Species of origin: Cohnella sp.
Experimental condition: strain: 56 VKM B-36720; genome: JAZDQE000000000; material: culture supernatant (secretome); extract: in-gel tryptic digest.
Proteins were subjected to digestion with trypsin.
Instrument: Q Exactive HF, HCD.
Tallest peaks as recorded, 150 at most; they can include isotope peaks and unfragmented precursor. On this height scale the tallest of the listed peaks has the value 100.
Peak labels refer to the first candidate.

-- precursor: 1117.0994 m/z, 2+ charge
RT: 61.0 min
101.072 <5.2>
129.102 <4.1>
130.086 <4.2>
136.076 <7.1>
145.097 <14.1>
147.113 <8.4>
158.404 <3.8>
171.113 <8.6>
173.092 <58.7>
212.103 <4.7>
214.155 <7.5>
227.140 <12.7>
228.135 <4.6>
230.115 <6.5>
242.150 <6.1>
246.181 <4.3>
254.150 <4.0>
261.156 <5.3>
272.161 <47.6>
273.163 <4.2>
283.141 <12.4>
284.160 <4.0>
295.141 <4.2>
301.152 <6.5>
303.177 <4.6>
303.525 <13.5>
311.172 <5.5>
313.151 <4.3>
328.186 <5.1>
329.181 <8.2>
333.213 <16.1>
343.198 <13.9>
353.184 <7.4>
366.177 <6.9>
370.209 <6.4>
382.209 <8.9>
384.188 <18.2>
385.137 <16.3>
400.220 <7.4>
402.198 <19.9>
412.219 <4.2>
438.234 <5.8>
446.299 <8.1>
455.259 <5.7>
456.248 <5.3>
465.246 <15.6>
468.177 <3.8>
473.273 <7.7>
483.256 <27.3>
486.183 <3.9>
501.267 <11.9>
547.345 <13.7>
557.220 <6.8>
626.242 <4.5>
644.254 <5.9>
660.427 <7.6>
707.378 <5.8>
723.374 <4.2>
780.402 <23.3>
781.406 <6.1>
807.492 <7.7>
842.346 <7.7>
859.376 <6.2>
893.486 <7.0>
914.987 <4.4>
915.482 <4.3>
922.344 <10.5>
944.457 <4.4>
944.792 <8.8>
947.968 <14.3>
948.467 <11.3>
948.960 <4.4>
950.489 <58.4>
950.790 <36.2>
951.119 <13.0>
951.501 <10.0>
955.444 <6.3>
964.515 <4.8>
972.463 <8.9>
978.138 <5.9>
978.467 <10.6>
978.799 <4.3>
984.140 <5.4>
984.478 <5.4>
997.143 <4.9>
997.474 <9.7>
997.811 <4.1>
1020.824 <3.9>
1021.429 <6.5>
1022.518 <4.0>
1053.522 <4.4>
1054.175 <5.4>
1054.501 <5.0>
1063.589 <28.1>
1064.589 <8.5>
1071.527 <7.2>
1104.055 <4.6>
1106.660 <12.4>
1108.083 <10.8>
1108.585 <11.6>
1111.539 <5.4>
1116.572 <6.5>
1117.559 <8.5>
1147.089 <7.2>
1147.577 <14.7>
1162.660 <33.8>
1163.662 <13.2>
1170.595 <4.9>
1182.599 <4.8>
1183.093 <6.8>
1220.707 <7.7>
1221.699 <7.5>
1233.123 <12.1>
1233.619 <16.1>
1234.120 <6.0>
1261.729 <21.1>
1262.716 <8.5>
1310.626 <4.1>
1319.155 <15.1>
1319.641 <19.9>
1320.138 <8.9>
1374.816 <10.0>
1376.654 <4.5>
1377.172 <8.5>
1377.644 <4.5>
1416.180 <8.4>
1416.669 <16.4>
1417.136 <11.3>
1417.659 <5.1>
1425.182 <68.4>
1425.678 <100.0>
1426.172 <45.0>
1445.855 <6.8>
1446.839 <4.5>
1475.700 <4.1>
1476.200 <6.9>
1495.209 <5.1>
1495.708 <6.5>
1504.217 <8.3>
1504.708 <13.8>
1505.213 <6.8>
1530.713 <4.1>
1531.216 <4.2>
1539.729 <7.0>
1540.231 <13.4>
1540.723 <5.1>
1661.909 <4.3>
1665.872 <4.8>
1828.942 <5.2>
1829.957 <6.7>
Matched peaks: 303.177 [y3 +GAR], 723.374 [y7], 780.402 [y8 +G], 893.486 [y9 +I], 1063.589 [y11 +IG], 1162.660 [y12 +V], 1261.729 [y13 +V], 1374.816 [y14 +L], 1445.855 [y15 +A], 1661.909 [y17 +SE], 242.150 [b2 +QI], 370.209 [b3 +Q], 859.376 [b8], 972.463 [b9 +L], 1071.527 [b10 +V], 1170.595 [b11 +V], 353.184 [b3-NH3], 842.346 [b8-NH3], 955.444 [b9-NH3], 1053.522 [b10-H2O], 1054.501 [b10-NH3], 101.072 [a1], 214.155 [a2], 1108.083 [p-H2O²⁺], 228.135 [internal GIG], 311.172 [internal IQS-H2O], 329.181 [internal IQS], 136.076 [immonium Y], 781.406 [y8+i], 1064.589 [y11+i], 1108.585 [p-H2O²⁺+i], 1163.662 [y12+i]
Proposed sequence: QIQSDSEALVVIGIGGSYLGAR 99%
PTMs: none
Monoisotopic mass: 2232.1750 Da
Error: +4.1 ppm
Share of listed intensity explained: 19%
Backbone bonds with an ion: 12 of 21
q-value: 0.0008
Order not fixed by the main ion series: Q1-I2, S4-D5, S6-E7, I12-G13, G16-L19, G20-R22